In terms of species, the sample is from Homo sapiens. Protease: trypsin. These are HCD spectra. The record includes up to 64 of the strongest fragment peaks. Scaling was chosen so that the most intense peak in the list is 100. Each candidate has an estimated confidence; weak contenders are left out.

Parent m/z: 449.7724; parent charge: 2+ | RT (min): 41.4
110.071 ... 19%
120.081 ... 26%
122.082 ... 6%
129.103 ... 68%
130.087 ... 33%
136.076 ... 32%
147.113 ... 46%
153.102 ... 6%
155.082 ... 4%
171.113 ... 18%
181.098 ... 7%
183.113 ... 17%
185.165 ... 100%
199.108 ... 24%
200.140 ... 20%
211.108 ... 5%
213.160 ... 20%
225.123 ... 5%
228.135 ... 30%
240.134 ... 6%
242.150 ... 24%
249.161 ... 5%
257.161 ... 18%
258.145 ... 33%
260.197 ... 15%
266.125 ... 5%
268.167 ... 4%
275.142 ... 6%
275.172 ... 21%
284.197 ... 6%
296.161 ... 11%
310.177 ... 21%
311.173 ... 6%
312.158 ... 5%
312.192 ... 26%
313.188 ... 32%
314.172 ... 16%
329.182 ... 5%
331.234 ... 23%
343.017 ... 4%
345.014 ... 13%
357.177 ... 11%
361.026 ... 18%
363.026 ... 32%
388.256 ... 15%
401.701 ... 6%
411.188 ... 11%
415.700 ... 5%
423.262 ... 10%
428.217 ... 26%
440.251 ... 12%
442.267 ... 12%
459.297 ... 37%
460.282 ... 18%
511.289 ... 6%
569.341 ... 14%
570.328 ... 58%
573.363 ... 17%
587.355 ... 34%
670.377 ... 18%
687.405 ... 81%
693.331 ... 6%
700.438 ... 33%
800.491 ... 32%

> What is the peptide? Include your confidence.
(+42.01)-GVIQAIQK - near certain, 99%

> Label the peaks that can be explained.
147.11: y1; 275.17: y2; 388.26: y3; 459.30: y4; 587.36: y5; 700.44: y6; 199.11: b2; 312.19: b3; 440.25: b4; 511.29: b5; 129.10: y1-H2O; 130.09: y1-NH3; 257.16: y2-H2O; 258.15: y2-NH3; 442.27: y4-NH3; 570.33: y5-NH3; 181.10: b2-H2O; 171.11: a2; 284.20: a3; 313.19: internal IQA
Apparently also in the isolation window: VLNLEALK (2+, m/z 450.28): 213.16: b2; 260.20: y2; 331.23: y3; 573.36: y5; 687.41: y6; 800.49: y7